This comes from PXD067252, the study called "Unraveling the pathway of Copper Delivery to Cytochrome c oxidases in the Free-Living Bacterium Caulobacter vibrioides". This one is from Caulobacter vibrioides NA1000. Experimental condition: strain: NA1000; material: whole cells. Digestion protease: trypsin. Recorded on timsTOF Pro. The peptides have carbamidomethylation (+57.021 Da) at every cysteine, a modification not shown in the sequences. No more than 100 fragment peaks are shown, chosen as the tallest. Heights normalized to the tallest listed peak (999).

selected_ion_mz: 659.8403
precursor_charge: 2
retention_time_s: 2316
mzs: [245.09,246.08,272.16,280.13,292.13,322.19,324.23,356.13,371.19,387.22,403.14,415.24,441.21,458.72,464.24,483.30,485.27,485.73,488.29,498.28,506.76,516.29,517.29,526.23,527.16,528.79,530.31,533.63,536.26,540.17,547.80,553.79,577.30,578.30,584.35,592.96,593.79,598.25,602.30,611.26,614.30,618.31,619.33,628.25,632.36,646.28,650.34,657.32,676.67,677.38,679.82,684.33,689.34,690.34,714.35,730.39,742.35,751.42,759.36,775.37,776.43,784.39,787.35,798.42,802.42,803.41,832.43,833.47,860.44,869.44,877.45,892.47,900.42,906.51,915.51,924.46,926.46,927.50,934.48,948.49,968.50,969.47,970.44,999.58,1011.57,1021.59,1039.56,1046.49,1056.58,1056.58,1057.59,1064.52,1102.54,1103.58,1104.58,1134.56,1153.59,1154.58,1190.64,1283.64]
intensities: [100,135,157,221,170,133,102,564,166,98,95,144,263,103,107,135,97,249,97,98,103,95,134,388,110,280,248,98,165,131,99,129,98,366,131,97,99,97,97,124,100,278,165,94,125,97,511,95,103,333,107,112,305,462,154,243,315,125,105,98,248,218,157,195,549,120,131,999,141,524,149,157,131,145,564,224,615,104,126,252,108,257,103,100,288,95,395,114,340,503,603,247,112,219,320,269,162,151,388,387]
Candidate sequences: {"ALADAAREAGLNF": "99%"}
Modified residues: none
Molecular formula: C57H91N17O19
Calculated monoisotopic mass: 1317.6677 Da
Precursor error: -1.3 ppm
Share of listed intensity explained: 15%
Bond coverage: 8 of 12
Protein: Large ribosomal subunit protein uL18 (rplR, B8H4F0)
Neutral mass: 1317.666 Da
Order not fixed by the main ion series: A1-L2, A3-D4, A6-E8
Identified fragments: 280.13 y2, 371.19 b4, 577.30 b12^2+, 798.42 b8, 869.44 b9, 877.45 y8, 926.46 b10, 948.49 y9, 1039.56 b11, 1046.49 y10-NH3, 1134.56 y11, 1153.59 b12